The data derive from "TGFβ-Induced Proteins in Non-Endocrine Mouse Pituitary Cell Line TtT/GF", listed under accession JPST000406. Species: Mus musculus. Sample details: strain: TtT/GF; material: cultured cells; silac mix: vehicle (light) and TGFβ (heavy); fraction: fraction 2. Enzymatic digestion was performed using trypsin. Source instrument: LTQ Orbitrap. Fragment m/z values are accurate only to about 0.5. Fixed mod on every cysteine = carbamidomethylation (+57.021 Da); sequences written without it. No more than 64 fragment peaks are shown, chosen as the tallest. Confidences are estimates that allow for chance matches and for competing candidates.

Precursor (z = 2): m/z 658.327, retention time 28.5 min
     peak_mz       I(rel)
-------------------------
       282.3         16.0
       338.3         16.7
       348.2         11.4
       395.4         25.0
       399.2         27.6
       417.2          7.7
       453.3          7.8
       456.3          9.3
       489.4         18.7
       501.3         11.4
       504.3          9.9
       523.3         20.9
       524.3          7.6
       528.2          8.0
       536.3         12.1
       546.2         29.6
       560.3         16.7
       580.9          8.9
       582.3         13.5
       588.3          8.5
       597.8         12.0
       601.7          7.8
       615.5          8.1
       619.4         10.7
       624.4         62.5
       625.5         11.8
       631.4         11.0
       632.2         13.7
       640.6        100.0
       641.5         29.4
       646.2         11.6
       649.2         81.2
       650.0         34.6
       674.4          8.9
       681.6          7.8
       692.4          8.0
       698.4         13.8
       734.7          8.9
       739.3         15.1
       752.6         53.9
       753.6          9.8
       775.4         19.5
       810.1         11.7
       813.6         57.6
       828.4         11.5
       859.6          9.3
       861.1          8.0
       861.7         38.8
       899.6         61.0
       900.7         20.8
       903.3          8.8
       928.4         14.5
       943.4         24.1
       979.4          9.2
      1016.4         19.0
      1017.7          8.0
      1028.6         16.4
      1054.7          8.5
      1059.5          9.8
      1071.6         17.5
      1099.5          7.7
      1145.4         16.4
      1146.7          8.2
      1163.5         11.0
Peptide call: ESAEFQTQLEK[+6.0201] (prob. 99%)
PTMs: a heavy SILAC label on K11 | Chemical formula: C50[13C]6H88N14O22 | Calculated mass: 1314.6399 Da | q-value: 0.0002 | Species: Mus musculus | Precursor neutral mass: 1314.639 Da | Order not shown by the fragments: E1-S2
Labelled peaks:
282.3: y2
395.4: y3
523.3: y4
624.4: y5
752.6: y6
899.6: y7
1028.6: y8
1099.5: y9
417.2: b4
692.4: b6
1163.5: b10
399.2: b4-H2O
546.2: b5-H2O
674.4: b6-H2O
775.4: b7-H2O
649.2: precursor-H2O(2+)
524.3: y4 isotope
625.5: y5 isotope
753.6: y6 isotope
900.7: y7 isotope